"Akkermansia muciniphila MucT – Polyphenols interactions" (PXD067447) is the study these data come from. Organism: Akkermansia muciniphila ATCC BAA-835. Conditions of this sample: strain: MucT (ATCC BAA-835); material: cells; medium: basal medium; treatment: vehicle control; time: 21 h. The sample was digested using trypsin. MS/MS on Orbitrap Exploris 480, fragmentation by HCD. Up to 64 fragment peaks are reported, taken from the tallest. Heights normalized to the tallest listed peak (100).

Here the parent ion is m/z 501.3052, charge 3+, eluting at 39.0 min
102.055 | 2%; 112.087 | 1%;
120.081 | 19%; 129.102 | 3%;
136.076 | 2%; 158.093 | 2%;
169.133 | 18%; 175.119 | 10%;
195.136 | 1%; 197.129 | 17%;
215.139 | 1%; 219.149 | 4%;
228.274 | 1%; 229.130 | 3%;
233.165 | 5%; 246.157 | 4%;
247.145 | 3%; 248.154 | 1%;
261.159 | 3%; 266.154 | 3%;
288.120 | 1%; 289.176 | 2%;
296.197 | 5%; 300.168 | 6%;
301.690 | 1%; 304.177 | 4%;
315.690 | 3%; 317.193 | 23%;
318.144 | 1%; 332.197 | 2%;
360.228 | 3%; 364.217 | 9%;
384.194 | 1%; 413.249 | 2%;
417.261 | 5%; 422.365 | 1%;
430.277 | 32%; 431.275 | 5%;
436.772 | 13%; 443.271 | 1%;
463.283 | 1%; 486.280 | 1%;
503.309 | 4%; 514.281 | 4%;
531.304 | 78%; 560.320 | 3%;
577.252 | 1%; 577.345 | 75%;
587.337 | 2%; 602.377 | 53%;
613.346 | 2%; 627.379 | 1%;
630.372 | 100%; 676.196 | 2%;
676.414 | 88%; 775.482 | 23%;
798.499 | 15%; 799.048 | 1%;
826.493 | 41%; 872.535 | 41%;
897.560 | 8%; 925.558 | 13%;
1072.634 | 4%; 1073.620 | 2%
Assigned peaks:
112.087: imm(R-NH3)
120.081: imm(F)
158.093: y1-NH3
169.133: internal VP-CO
175.119: y1
197.129: internal VP
219.149: internal VF-CO
229.130: y2-NH3
233.165: internal FL-CO
246.157: y2
247.145: internal VF
261.159: internal FL
266.154: b4 2+
289.176: y5 2+
296.197: internal VPV
300.168: y3-NH3
304.177: b2
315.690: b5 2+
317.193: y3
332.197: internal FLA
360.228: internal VFL
364.217: b6 2+
413.249: y4-NH3
417.261: b3
430.277: y4
436.772: y8 2+
463.283: b8 2+
503.309: a4
514.281: b4-NH3
531.304: b4
560.320: y5-NH3
577.345: y5
602.377: a5
613.346: b5-NH3
630.372: b5
676.414: y6
775.482: y7
798.499: a7
826.493: b7
872.535: y8
925.558: b8
1072.634: b9
Proposed peptide: RFLNVPVVFLAAR
Est. probability: 99%
Chemical formula: C72H116N20O15 | Theoretical neutral mass: 1500.8929 Da | Share of listed intensity explained: 95% | Bond coverage: 11 of 12 | Protein: Putative ATP-binding protein (Amuc_0350, B2UMY3) | Protein positions: 133-145 | Neutral mass: 1500.894 Da